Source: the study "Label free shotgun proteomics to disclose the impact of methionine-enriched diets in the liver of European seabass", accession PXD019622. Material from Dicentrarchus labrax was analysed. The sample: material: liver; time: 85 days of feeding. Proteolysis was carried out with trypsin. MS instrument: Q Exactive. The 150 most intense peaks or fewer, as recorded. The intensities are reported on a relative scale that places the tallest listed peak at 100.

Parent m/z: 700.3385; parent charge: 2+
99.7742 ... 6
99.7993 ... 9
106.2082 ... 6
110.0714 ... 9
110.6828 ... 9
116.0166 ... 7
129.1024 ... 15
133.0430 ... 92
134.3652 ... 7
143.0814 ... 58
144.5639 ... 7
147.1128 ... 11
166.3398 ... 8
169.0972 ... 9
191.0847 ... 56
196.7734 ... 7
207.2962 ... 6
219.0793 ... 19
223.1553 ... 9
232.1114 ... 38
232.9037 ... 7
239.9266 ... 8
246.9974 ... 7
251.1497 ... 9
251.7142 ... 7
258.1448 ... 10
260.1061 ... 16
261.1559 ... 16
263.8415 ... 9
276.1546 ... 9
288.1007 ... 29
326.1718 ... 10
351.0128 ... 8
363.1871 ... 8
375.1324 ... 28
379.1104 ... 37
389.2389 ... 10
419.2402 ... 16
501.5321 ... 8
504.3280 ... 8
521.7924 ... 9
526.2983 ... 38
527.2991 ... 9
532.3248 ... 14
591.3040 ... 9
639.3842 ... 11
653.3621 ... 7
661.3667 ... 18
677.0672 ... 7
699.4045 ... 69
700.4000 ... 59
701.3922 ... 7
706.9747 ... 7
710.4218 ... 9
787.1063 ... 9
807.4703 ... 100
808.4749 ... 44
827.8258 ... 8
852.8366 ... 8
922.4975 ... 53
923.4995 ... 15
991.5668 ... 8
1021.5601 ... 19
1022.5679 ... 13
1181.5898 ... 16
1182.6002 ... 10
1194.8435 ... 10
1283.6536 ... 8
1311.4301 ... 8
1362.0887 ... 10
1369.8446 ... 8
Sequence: SMC[Carbamidomethyl]VDPAIHLEK (almost certain)
Mods: carbamidomethylation on C3
Precursor error: -0.8 ppm
Precursor neutral mass: 1398.662 Da
Fragment assignments:
| m/z | ion |
|---|---|
| 110.0714 | imm H |
| 129.1024 | y1-18 |
| 133.0430 | imm C(cam) |
| 147.1128 | y1 |
| 191.0847 | a2 |
| 219.0793 | b2 |
| 258.1448 | y2-18 |
| 276.1546 | y2 |
| 375.1324 | int(C[Carbamidomethyl]VD) |
| 379.1104 | b3 |
| 389.2389 | y3 |
| 419.2402 | int(PAIH) |
| 526.2983 | y4 |
| 527.2991 | y4 iso1 |
| 532.3248 | int(PAIHL) |
| 591.3040 | y10^2 |
| 639.3842 | y5 |
| 661.3667 | int(PAIHLE) |
| 710.4218 | y6 |
| 807.4703 | y7 |
| 808.4749 | y7 iso1 |
| 922.4975 | y8 |
| 923.4995 | y8 iso1 |
| 1021.5601 | y9 |
| 1022.5679 | y9 iso1 |
| 1181.5898 | y10 |
| 1182.6002 | y10 iso1 |